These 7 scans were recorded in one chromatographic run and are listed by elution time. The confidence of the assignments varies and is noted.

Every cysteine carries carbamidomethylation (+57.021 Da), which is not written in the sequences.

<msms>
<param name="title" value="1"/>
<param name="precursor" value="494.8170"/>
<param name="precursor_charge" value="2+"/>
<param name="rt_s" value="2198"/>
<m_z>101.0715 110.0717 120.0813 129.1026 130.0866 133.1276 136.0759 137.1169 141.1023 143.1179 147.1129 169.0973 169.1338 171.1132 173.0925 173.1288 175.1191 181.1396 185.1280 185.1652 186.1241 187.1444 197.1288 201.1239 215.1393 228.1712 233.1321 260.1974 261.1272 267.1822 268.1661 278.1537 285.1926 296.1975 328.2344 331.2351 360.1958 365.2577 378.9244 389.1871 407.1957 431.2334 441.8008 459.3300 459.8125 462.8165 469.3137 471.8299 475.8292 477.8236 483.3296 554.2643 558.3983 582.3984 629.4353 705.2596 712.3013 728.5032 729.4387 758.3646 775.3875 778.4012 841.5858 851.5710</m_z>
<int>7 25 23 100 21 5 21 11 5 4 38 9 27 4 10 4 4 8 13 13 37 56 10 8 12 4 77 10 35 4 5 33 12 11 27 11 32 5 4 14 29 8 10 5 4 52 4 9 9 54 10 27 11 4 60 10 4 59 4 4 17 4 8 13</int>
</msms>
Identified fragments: y1+ +K 147.1129, y2+ +L 260.1974, y3+ +A 331.2351, y4+ +K 459.3300, y5+ +V 558.3983, y6+ +A 629.4353, y7+ +V 728.5032, y8+ +L 841.5858, b2+ +M[Oxidation]L 261.1272, b3+ +V 360.1958, b4+ +A 431.2334, b7+ +VKA 729.4387, y1-H2O+ 129.1026, y1-NH3+ 130.0866, b2-CH4SO+ 197.1288, b3-CH4SO+ 296.1975, a2+ 233.1321, precursor-CH4SO++ 462.8165
Candidate: M[Oxidation]LVAVKALK
ID confidence: 99%
Could also be: nothing close
Explained intensity: 47%

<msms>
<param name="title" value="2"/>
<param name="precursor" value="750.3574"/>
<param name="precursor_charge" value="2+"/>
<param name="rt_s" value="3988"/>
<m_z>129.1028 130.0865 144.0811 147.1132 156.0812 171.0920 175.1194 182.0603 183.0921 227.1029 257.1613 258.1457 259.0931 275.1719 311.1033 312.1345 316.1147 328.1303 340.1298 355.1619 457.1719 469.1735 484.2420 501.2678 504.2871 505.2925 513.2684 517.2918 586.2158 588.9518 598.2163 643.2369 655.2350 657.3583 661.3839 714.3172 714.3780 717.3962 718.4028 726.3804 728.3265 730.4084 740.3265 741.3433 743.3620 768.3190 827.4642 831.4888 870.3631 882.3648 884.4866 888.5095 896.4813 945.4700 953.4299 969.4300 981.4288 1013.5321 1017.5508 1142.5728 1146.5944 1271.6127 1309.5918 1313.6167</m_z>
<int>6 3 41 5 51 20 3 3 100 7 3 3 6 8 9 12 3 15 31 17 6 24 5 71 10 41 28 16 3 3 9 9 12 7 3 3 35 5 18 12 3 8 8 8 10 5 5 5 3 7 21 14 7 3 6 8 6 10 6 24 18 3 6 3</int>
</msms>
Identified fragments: y1+ +K 147.1132, y2+ +Q 275.1719, y4+ +PE 501.2678, y6+ +GV 657.3583, y7+ +G 714.3780, y8+ +L 827.4642, y9+ +G 884.4866, y10+ +E 1013.5321, y11+ +E 1142.5728, y12+ +E 1271.6127, y1-H2O+ 129.1028, y1-NH3+ 130.0865, y2-H2O+ 257.1613, y2-NH3+ 258.1457, y4-NH3+ 484.2420, b2-H2O+ 340.1298, b3-H2O+ 469.1735, b4-H2O+ 598.2163, b5-H2O+ 655.2350, b6-H2O+ 768.3190, b8-H2O+ 882.3648, b9-H2O+ 981.4288, EEG internal 316.1147, PEQ internal 355.1619
Candidate: [Acetyl]-WEEEGLGGVPEQK
ID confidence: 99%
Could also be: nothing close
Explained intensity: 38% | Source protein: High affinity nerve growth factor receptor (NTRK1, P04629) | Protein positions: 162-174

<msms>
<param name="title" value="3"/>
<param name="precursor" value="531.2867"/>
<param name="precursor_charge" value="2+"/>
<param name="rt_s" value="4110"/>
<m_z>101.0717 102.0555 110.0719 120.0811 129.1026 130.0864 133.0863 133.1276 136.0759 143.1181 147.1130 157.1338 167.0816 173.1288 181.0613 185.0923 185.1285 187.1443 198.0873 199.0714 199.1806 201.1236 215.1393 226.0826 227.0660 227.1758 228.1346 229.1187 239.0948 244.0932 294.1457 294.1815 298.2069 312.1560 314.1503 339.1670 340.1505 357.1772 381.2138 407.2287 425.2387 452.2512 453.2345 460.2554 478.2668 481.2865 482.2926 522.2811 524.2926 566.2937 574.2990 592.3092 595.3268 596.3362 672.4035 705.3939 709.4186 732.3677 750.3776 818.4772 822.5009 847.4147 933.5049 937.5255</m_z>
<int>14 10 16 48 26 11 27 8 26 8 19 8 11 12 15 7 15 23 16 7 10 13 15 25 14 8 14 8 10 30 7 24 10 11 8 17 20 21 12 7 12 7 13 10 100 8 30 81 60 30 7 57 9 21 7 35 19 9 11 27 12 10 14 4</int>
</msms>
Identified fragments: y1+ +K 147.1130, y2+ +F 294.1815, y3+ +S 381.2138, y4+ +P 478.2668, y5+ +N 592.3092, y6+ +L 705.3939, y7+ +L 818.4772, y8+ +D 933.5049, b2+ +QD 244.0932, b3+ +L 357.1772, y1-H2O+ 129.1026, y1-NH3+ 130.0864, y4-H2O+ 460.2554, y5-H2O+ 574.2990, b2-H2O+ 226.0826, b2-NH3+ 227.0660, b3-H2O+ 339.1670, b3-NH3+ 340.1505, b4-H2O+ 452.2512, b4-NH3+ 453.2345, b5-H2O+ 566.2937, b7-H2O+ 750.3776, a1+ 101.0717, precursor-H2O++ 522.2811, PS-H2O internal 167.0816, PS internal 185.0923, LL-CO internal 199.1806, DL-CO internal 201.1236, LL internal 227.1758, LN internal 228.1346, DL internal 229.1187, F immonium 120.0811
Candidate: QDLLNPSFK
ID confidence: 99%
Could also be: nothing close
Explained intensity: 62% | Source protein: Retinoblastoma-like protein 1 (RBL1, P28749) | Protein positions: 220-228

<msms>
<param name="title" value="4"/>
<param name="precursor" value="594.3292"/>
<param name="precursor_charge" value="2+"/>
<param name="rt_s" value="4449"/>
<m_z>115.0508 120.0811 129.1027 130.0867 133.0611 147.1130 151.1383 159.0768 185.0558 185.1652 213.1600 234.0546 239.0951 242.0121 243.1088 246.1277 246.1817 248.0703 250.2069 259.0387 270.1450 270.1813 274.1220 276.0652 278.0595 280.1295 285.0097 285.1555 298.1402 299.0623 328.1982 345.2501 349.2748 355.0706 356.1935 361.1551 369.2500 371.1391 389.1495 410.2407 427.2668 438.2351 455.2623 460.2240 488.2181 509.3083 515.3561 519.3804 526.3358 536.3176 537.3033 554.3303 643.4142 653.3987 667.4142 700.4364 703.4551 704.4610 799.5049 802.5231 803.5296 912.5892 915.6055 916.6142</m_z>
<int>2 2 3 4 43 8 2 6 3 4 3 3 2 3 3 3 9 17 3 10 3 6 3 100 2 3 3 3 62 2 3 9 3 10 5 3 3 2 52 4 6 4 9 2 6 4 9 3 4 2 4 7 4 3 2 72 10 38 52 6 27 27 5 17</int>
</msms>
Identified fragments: y1+ +K 147.1130, y2+ +V 246.1817, y3+ +V 345.2501, y5+ +GL 515.3561, y6+ +Q 643.4142, y7+ +G 700.4364, y8+ +V 799.5049, y9+ +L 912.5892, b2+ +N[Deamidated]C 276.0652, b3+ +L 389.1495, b4+ +V 488.2181, y1-H2O+ 129.1027, y1-NH3+ 130.0867, b2-NH3+ 259.0387, b3-H2O+ 371.1391, a2+ 248.0703, a3+ 361.1551, a4+ 460.2240, LV-CO internal 185.1652, LV internal 213.1600, GQG internal 243.1088, CL-CO internal 246.1277, LVG internal 270.1813, CL internal 274.1220, VGQ internal 285.1555, GQGL internal 356.1935, GLVV internal 369.2500
Candidate: N[Deamidated]CLVGQGLVVK
ID confidence: 99%
Could also be: nothing close
Explained intensity: 57% | Source protein: High affinity nerve growth factor receptor (NTRK1, P04629) | Protein positions: 655-665

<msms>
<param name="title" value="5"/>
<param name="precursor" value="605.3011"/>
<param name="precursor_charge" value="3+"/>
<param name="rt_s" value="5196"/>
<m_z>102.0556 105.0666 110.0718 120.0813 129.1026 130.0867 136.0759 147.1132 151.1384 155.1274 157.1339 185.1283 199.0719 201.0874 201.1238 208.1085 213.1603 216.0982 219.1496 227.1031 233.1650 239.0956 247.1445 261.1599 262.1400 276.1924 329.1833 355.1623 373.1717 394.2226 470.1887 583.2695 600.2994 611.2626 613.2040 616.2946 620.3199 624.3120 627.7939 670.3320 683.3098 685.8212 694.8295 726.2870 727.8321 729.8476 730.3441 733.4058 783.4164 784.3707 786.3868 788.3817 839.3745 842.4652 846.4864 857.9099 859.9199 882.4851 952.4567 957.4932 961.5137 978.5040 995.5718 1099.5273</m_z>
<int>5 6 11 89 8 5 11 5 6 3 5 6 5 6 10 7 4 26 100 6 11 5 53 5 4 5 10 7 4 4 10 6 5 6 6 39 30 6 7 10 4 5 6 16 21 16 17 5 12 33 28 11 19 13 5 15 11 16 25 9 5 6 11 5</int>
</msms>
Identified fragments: y1+ +K 147.1132, y2+ +D 262.1400, y5+ +PEQ 616.2946, y7+ +LL 842.4652, y8+ +N[Deamidated] 957.4932, y10++ +CH 627.7939, y12++ +AE 727.8321, y13++ +L 784.3707, y14++ +F 857.9099, b2+ +VF 247.1445, y1-H2O+ 129.1026, y1-NH3+ 130.0867, y3-NH3+ 373.1717, y11-H2O++ 683.3098, a2+ 219.1496, LA-CO internal 157.1339, LA internal 185.1283, AE internal 201.0874, PE internal 227.1031, FL-CO internal 233.1650, FL internal 261.1599, PEQ internal 355.1623, PEQD internal 470.1887, E immonium 102.0556, H immonium 110.0718, F immonium 120.0813
Candidate: VFLAECHN[Deamidated]LLPEQDK
ID confidence: 99%
Could also be: nothing close
Explained intensity: 56% | Source protein: High affinity nerve growth factor receptor (NTRK1, P04629) | Protein positions: 524-538

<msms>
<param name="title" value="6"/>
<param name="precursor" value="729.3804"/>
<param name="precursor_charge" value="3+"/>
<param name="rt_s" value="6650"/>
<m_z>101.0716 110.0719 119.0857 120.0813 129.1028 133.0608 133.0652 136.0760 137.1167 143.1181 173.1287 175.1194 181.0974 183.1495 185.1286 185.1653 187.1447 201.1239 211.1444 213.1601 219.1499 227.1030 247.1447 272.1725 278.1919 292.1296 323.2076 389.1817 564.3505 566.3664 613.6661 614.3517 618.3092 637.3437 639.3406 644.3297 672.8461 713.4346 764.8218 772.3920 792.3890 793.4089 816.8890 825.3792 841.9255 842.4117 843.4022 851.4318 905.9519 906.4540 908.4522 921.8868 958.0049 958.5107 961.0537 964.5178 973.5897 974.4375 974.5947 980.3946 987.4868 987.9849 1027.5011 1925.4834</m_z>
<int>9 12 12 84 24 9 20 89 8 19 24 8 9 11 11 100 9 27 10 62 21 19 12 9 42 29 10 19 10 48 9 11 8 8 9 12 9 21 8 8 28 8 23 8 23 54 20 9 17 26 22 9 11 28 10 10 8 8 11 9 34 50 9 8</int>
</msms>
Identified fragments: y1+ +R 175.1194, y4+ +LLY 564.3505, y7+ +N[Deamidated]ND 908.4522, y13++ 792.3890, y14++ +V 841.9255, y15++ +Q 905.9519, y16++ +Y 987.4868, b2+ +VL 213.1601, b7-NH3+ 772.3920, a2+ 185.1653, Q immonium 101.0716, F immonium 120.0813, Y immonium 136.0760, y15++ isotope 906.4540, y16++ isotope 987.9849
Candidate: VLYQVEGFVDKN[Deamidated]NDLLYR
ID confidence: 75%
Could also be: VLYQVEGFVDKNN[Deamidated]DLLYR (15%)
Source protein: Unconventional myosin-Ib (MYO1B, O43795) | Protein positions: 519-536

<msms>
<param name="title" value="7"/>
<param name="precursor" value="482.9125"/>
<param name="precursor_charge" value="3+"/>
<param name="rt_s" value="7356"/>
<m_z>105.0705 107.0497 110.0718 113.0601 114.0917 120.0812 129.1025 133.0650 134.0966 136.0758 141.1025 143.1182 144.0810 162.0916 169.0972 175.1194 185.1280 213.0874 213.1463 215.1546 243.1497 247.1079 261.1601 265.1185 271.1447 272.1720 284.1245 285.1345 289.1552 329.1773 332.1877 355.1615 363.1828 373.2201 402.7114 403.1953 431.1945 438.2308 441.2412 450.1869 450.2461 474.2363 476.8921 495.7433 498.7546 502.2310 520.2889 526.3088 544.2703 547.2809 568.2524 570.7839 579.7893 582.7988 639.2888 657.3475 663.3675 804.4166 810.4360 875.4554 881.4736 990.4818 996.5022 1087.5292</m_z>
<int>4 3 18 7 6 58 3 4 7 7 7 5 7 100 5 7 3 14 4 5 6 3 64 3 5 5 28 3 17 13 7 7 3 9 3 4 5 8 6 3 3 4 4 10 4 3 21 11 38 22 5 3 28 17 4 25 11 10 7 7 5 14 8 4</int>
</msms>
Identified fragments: y1+ +R 175.1194, y2+ +P 272.1720, y3+ +T 373.2201, y4+ +F 520.2889, y5+ +H 657.3475, y5++ 329.1773, y6+ +F 804.4166, y6++ 402.7114, y7+ +A 875.4554, y7++ 438.2308, y8+ +D 990.4818, y8++ 495.7433, y9+ +P 1087.5292, y9++ 544.2703, y9+++ 363.1828, y10++ +A 579.7893, b2+ +[Acetyl]-FV 289.1552, y10-H2O++ 570.7839, b2-H2O+ 271.1447, a1+ 162.0916, a2+ 261.1601, AP-CO internal 141.1025, AP internal 169.0972, PD internal 213.0874, APD internal 284.1245, FH internal 285.1345, APDA internal 355.1615, PDAF internal 431.1945, PDAFH internal 568.2524, H immonium 110.0718, F immonium 120.0812
Candidate: [Acetyl]-FVAPDAFHFTPR
ID confidence: 99%
Could also be: nothing close
Explained intensity: 73% | Source protein: High affinity nerve growth factor receptor (NTRK1, P04629) | Protein positions: 105-116

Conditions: The material is from Homo sapiens. Experimental condition: strain: SH-SY5Y; material: cells; genotype: tetracycline-inducible TrkA expression, induced; treatment: NGF, unstimulated control (SILAC mix); method: Q Exactive, triple SILAC labelling; extract: TrkA interactome pull-down; silac time points: 0, 5, 10 min. Peptides were generated by digestion with trypsin. The technique used to fragment the peptides was HCD.